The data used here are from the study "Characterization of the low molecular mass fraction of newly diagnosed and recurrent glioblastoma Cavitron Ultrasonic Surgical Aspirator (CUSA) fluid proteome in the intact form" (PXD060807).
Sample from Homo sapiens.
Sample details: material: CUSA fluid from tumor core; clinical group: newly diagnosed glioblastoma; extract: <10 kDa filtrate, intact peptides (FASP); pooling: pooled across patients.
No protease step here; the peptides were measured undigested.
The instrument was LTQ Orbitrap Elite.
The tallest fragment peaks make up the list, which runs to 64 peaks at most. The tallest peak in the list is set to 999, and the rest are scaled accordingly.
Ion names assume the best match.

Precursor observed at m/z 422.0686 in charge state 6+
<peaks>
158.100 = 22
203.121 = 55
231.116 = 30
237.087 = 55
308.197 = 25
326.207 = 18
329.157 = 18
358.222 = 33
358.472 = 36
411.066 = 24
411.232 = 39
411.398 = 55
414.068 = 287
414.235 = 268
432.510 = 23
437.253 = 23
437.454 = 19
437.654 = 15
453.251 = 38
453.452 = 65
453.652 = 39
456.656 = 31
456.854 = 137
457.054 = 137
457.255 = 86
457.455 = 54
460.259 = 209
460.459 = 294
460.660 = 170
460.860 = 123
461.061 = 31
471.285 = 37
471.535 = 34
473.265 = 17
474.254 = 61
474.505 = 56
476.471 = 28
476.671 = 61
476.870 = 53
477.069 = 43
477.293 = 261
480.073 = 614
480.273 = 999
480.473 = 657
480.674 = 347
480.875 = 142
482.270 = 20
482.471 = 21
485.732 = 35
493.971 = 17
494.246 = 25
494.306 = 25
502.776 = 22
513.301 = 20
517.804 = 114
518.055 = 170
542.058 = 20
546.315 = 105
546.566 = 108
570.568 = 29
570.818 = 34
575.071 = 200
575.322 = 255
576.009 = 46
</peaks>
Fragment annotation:
mz,ion
546.32,y9++
477.29,y12+++ +PLK
576.01,y15+++ +PAQ
231.12,b2 +MV
485.73,b8++
203.12,a2
Best candidate: MVDNWRPAQPLKNRQIKASFK
Probability: 90%
Also possible: none in contention
Mods: none | Precursor error: +1.5 ppm | Share of listed intensity explained: 7% | Cleavages seen: 5 of 20 | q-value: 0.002 | Protein match: Carbonic anhydrase 2 (CA2, P00918) | Position in protein: 240-260 | Taxon: Homo sapiens | Observed mass: 2526.368 Da